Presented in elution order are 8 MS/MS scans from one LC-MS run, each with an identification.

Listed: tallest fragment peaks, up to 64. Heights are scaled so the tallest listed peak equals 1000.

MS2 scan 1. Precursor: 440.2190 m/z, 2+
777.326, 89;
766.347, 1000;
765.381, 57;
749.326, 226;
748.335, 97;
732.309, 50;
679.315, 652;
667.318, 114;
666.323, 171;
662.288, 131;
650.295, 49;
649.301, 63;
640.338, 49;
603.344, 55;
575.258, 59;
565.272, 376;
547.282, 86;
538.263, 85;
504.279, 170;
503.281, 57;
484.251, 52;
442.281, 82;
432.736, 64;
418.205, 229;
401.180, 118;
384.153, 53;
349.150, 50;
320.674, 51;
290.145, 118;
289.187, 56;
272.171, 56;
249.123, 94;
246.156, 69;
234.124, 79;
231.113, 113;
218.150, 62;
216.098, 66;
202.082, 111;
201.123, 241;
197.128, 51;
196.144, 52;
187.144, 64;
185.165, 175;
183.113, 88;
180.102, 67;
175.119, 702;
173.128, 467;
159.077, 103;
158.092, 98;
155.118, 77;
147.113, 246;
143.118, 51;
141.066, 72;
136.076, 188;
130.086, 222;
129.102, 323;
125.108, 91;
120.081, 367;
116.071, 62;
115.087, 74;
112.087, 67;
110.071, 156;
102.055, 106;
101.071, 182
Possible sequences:
1. LSNFQDR (confident, 99%)
Precursor mass error: -1.3 ppm
Identified fragments: 101.071 -> imm Q | 112.087 -> imm R-NH3 | 120.081 -> imm F | 158.092 -> y1-NH3 | 173.128 -> a2 | 175.119 -> y1 | 183.113 -> b2-H2O | 201.123 -> b2 | 202.082 -> SN internal | 290.145 -> y2 | 349.150 -> SNF internal | 401.180 -> y3-NH3 | 418.205 -> y3 | 565.272 -> y4 | 662.288 -> y5-NH3 | 679.315 -> y5 | 748.335 -> y6-H2O | 749.326 -> y6-NH3 | 766.347 -> y6

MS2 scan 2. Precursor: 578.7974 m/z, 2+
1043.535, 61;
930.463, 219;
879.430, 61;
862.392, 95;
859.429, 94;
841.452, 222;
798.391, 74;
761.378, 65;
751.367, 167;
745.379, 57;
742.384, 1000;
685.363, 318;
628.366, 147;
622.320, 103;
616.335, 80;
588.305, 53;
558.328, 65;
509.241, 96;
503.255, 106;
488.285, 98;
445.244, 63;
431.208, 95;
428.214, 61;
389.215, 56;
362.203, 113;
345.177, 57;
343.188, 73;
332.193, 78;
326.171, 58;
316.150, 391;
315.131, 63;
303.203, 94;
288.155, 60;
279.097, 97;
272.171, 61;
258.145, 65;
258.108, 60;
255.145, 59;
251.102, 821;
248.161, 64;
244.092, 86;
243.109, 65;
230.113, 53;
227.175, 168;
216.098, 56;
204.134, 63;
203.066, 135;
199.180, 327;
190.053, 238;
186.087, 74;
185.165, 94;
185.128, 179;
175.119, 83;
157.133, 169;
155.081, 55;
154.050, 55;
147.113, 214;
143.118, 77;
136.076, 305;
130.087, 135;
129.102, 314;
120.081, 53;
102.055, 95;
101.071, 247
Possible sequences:
1. SDLVGPSTQPR (fairly confident, 90%)
Precursor mass error: -7.0 ppm
Identified fragments: 101.071 -> imm Q | 175.119 -> y1 | 203.066 -> b2 | 255.145 -> y2-NH3 | 272.171 -> y2 | 288.155 -> a3 | 316.150 -> b3 | 343.188 -> y6²⁺ | 588.305 -> y5 | 685.363 -> y6 | 742.384 -> y7 | 841.452 -> y8
Probably mixed in: DYQELM(+15.99)NTK (2+), giving 147.113 -> y1 | 248.161 -> y2 | 279.097 -> b2 | 362.203 -> y3 | 509.241 -> y4 | 622.320 -> y5 | 751.367 -> y6

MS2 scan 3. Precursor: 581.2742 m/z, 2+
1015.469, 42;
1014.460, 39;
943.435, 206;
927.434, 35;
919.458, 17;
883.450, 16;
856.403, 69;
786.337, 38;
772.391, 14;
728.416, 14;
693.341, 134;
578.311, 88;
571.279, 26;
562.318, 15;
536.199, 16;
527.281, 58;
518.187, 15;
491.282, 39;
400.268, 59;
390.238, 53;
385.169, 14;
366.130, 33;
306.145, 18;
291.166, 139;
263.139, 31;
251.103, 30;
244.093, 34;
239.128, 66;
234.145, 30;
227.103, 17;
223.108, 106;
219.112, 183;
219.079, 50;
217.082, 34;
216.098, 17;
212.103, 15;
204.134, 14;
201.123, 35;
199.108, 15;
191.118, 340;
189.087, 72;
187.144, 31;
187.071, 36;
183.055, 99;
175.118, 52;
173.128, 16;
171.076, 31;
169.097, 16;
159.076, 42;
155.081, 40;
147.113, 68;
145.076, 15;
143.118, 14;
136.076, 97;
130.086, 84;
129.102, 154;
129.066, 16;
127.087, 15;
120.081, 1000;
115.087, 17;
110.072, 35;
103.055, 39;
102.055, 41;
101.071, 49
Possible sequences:
1. FASYDSTVGSK (confident, 99%)
Precursor mass error: -1.0 ppm
Identified fragments: 120.081 -> imm F | 129.102 -> y1-H2O | 130.086 -> y1-NH3 | 136.076 -> imm Y | 147.113 -> y1 | 159.076 -> AS internal | 171.076 -> ST-H2O internal | 173.128 -> TV-CO internal | 189.087 -> ST internal | 191.118 -> a2 | 201.123 -> TV internal | 219.112 -> b2 | 223.108 -> SY-CO internal | 234.145 -> y2 | 251.103 -> SY internal | 291.166 -> y3 | 306.145 -> b3 | 366.130 -> SYD internal | 390.238 -> y4 | 491.282 -> y5 | 578.311 -> y6 | 693.341 -> y7 | 856.403 -> y8 | 943.435 -> y9

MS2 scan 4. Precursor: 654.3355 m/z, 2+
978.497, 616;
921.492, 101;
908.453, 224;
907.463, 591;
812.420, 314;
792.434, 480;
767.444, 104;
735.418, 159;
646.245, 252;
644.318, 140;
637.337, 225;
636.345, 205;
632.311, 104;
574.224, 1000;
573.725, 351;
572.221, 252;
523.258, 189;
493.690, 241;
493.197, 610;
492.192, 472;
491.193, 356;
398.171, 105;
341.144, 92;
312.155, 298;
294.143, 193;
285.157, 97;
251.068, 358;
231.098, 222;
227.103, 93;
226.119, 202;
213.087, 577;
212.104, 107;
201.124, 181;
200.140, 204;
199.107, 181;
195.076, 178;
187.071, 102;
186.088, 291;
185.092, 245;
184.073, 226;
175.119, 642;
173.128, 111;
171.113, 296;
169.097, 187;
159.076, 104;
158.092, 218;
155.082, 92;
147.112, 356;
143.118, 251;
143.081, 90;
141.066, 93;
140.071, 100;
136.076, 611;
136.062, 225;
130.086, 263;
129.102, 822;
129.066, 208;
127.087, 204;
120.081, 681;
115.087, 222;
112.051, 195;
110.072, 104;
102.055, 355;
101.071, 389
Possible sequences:
1. ETVADGYNLAVR (confident, 99%)
Precursor mass error: +3.6 ppm
Identified fragments: 102.055 -> a1 | 136.076 -> imm Y | 158.092 -> y1-NH3 | 175.119 -> y1 | 213.087 -> b2-H2O | 231.098 -> b2 | 312.155 -> b3-H2O | 735.418 -> y6 | 792.434 -> y7 | 907.463 -> y8 | 978.497 -> y9

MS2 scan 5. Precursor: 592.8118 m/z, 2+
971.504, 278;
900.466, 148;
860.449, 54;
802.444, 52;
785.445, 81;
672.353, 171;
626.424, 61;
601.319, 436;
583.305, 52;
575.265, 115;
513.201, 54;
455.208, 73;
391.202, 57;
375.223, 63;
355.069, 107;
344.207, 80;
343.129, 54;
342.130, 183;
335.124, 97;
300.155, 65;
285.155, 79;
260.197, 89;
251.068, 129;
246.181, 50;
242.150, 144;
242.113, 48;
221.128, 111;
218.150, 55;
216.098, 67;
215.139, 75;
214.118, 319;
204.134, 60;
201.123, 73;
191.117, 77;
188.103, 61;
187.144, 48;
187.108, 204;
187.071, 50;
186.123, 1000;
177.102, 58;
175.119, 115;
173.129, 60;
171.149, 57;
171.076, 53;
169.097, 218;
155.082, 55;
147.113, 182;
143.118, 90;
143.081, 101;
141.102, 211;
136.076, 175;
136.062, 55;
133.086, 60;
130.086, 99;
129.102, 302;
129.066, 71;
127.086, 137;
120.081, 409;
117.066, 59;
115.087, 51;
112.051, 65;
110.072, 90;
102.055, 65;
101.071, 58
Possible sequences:
1. NVADLAPEDLK (confident, 99%)
Precursor mass error: +0.5 ppm
Identified fragments: 102.055 -> imm E | 129.102 -> y1-H2O | 130.086 -> y1-NH3 | 147.113 -> y1 | 186.123 -> a2 | 214.118 -> b2 | 260.197 -> y2 | 285.155 -> b3 | 300.155 -> ADL internal | 342.130 -> PED internal | 375.223 -> y3 | 583.305 -> y5-H2O | 601.319 -> y5 | 672.353 -> y6 | 785.445 -> y7 | 900.466 -> y8 | 971.504 -> y9

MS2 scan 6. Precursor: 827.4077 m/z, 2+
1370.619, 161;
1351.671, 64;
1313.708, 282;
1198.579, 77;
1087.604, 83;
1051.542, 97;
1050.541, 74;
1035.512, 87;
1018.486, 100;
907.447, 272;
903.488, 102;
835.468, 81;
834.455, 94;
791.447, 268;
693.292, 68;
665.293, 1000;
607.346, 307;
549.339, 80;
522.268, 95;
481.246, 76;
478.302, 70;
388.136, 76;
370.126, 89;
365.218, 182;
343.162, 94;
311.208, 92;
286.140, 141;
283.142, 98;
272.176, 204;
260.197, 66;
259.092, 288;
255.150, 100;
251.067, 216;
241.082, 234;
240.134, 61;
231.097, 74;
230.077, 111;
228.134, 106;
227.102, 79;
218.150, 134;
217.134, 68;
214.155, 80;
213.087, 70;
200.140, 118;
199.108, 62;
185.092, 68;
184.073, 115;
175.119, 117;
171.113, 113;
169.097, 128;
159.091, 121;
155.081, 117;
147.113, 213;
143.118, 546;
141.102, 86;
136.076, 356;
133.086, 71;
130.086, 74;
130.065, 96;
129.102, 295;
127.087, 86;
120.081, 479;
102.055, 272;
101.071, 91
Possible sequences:
1. GLIGDYQGGDEAIFAK (confident, 99%)
Precursor mass error: -2.3 ppm
Identified fragments: 101.071 -> imm Q | 102.055 -> imm E | 120.081 -> imm F | 129.102 -> y1-H2O | 130.086 -> y1-NH3 | 136.076 -> imm Y | 143.118 -> a2 | 147.113 -> y1 | 171.113 -> b2 | 200.140 -> y2-H2O | 218.150 -> y2 | 230.077 -> GGD internal | 286.140 -> IGD internal | 365.218 -> y3 | 478.302 -> y4 | 549.339 -> y5 | 907.447 -> y9 | 1018.486 -> y10-NH3 | 1035.512 -> y10 | 1198.579 -> y11 | 1370.619 -> y13

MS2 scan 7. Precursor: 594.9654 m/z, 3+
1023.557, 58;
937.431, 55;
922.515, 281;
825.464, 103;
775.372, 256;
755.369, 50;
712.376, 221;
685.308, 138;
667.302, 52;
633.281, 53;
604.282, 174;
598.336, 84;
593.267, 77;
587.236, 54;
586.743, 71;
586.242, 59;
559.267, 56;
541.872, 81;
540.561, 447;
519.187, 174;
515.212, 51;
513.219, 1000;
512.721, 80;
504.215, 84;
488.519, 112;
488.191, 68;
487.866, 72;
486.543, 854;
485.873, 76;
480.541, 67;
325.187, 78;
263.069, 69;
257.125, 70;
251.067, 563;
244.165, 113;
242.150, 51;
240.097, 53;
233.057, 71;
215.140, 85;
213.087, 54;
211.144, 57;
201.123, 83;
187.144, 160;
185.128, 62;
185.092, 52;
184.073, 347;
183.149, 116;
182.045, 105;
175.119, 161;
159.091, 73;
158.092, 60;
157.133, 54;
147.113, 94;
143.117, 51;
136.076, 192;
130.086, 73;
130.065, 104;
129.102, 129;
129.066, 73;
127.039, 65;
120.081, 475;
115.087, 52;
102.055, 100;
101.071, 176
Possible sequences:
1. DM(+15.99)QQLQTPLNFYLR (confident, 99%)
Precursor mass error: -1.5 ppm
Identified fragments: 101.071 -> imm Q | 120.081 -> imm F | 136.076 -> imm Y | 158.092 -> y1-NH3 | 175.119 -> y1 | 263.069 -> b2 | 325.187 -> PLN internal | 519.187 -> b4 | 598.336 -> y4 | 712.376 -> y5 | 825.464 -> y6 | 922.515 -> y7 | 1023.557 -> y8

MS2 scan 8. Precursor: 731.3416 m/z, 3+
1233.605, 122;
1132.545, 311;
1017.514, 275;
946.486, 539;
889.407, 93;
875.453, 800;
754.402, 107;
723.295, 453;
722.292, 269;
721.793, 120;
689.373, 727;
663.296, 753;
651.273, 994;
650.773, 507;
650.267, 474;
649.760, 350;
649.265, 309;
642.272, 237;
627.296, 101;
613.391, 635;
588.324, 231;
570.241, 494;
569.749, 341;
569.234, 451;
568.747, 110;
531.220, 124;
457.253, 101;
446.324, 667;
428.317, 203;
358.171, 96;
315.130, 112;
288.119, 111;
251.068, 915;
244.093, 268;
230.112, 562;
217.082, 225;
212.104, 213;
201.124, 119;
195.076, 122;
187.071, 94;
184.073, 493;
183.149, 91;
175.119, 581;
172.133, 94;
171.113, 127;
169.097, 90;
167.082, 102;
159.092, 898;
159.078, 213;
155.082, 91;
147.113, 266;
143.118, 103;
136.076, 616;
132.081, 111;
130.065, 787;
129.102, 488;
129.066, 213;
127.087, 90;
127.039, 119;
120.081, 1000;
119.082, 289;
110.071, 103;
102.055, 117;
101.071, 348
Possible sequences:
1. TQQTWDQATDAAWTNWLR (confident, 99%)
Precursor mass error: -2.4 ppm
Identified fragments: 101.071 -> imm Q | 159.092 -> imm W | 175.119 -> y1 | 212.104 -> b2-H2O | 230.112 -> b2 | 288.119 -> ATD internal | 315.130 -> DQA internal | 358.171 -> b3 | 457.253 -> y3-NH3 | 531.220 -> QTWD internal | 588.324 -> y4 | 627.296 -> b5-H2O | 689.373 -> y5 | 875.453 -> y6 | 946.486 -> y7 | 1017.514 -> y8 | 1132.545 -> y9 | 1233.605 -> y10

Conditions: The biological material was derived from Chlorella vulgaris. Sample conditions: material: whole cells; treatment: spark discharge; extract: pellet; time: directly processed. The peptides come from proteins digested with trypsin. These are HCD spectra acquired on Q Exactive.